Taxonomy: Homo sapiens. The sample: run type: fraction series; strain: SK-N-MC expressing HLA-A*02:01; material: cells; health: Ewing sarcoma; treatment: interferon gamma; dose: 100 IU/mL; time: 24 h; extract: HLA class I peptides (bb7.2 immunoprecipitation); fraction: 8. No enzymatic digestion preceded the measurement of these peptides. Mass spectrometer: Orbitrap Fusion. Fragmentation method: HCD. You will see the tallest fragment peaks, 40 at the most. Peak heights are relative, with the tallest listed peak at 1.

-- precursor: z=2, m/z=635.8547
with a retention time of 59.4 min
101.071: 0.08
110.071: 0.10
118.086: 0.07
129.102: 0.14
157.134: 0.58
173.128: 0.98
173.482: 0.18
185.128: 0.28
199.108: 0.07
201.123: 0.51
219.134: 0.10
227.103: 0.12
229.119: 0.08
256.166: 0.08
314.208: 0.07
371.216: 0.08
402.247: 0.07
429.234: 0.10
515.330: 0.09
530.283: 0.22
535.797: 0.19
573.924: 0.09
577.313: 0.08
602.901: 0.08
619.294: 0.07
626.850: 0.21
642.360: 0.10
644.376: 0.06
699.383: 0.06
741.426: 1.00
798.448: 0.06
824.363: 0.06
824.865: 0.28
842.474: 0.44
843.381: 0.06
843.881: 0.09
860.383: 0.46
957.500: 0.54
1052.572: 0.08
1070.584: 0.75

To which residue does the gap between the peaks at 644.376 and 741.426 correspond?
Here the gap is 97.050, a match for proline (P) with its residue mass of 97.053.

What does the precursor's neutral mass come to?
1269.695 Da. Working: subtract the proton mass 1.00728 from the m/z, then multiply by 2.

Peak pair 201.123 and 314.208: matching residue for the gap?
The separation is 113.085, consistent with leucine or isoleucine (L/I) at residue mass 113.084.

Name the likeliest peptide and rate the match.
#1 TVLDTPEIQRV	firm, 99%

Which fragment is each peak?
{"y6": 741.426, "a2": 173.128, "y9": 1070.584, "y8": 957.500, "b2": 201.123, "y7": 842.474, "b5": 530.283, "precursor-H2O^2": 626.850, "y9^2": 535.797, "internal-PE": 227.103, "b4": 429.234, "y4": 515.330, "b10^2": 577.313, "immonium Q": 101.071, "y9-H2O": 1052.572, "internal-LD": 229.119, "y6^2": 371.216, "y3": 402.247, "y1": 118.086, "internal-TP": 199.108, "b3": 314.208, "y5": 644.376}

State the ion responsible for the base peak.
Ion: y6. m/z: 741.426. Corresponds to the last 6 residues (PEIQRV), charge 1+.

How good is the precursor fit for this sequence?
Calculation gives m/z 635.8537, hence an error of +1.6 ppm.